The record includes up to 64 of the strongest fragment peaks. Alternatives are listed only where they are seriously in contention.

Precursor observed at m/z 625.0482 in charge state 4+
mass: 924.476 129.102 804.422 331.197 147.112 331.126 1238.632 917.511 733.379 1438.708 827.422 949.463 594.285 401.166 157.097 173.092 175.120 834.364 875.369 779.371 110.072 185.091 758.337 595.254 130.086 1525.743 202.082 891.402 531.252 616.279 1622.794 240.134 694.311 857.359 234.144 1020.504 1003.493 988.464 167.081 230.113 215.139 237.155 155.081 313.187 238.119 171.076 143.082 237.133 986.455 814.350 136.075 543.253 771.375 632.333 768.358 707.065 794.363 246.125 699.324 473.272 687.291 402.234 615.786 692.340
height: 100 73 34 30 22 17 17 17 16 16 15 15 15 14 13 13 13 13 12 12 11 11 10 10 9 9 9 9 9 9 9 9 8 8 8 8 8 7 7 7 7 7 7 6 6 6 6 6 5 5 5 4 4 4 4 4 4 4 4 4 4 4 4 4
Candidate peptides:
  AEDKNETSPSAEGEKPPQEAAPSK (very strong, 99%)
Modifications: none | Monoisotopic mass: 2496.1616 Da | Precursor mass error: +0.8 ppm | Matched intensity: 52% | Cleavages seen: 12 of 23 | Protein match: Synaptic vesicle membrane protein VAT-1 homolog-like isoform X1 (409207, A0A7M7H0J4) | Position in protein: 2-25 | Protein's organism: Apis mellifera | Measured neutral mass: 2496.164 Da | Residues the ladder does not order: A1-E6, T7-S8, A11-E12, G13-K15, P17-E19
Annotation:
147.11 → y1 +K
234.14 → y2 +S
331.20 → y3 +P
402.23 → y4 +A
473.27 → y5 +A
827.42 → y8 +PQE
924.48 → y9 +P
1238.63 → y12 +GEK
1438.71 → y14 +AE
1525.74 → y15 +S
1622.79 → y16 +P
687.29 → b6
875.37 → b8 +TS
129.10 → y1-H2O
130.09 → y1-NH3
313.19 → y3-H2O
157.10 → y3-H2O^2
857.36 → b8-H2O
173.09 → a2
240.13 → int AAP
594.29 → int PPQEAA

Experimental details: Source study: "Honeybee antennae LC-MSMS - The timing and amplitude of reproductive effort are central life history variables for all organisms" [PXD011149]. The sample was obtained from Apis mellifera. The enzyme used for digestion was trypsin. Instrument: Q Exactive.